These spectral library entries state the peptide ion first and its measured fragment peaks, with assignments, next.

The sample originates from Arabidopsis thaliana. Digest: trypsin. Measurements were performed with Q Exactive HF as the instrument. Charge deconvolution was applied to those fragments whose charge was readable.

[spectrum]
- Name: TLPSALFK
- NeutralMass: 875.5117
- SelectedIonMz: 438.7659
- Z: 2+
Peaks
70.066 (7) (P immonium)
72.081 (7)
74.061 (3) (a1+)
84.045 (2)
84.081 (2) (K-NH3 immonium)
86.097 (24) (L/I immonium)
101.071 (5)
120.081 (3) (F immonium)
129.103 (3) (y1-H2O+)
130.086 (1) (y1-NH3+)
136.075 (2)
142.123 (1)
143.118 (4)
147.113 (2) (y1+)
173.128 (2)
175.119 (5)
187.144 (100) (a2+)
199.181 (4)
201.123 (1)
215.139 (29) (b2+)
218.121 (1)
227.176 (3)
256.129 (3) (int. PSA)
294.182 (2) (y2+)
328.223 (3)
341.219 (2)
369.214 (3) (int. LPSA)
418.210 (3)
435.235 (15)
478.303 (1) (y4+)
488.290 (2)
511.299 (1)
516.277 (1)
548.320 (13)
565.335 (3) (y5+)
584.320 (1)
590.312 (1)
660.348 (2)
661.411 (14)
662.387 (22) (y6+)
662.392 (21)
Probability: 90%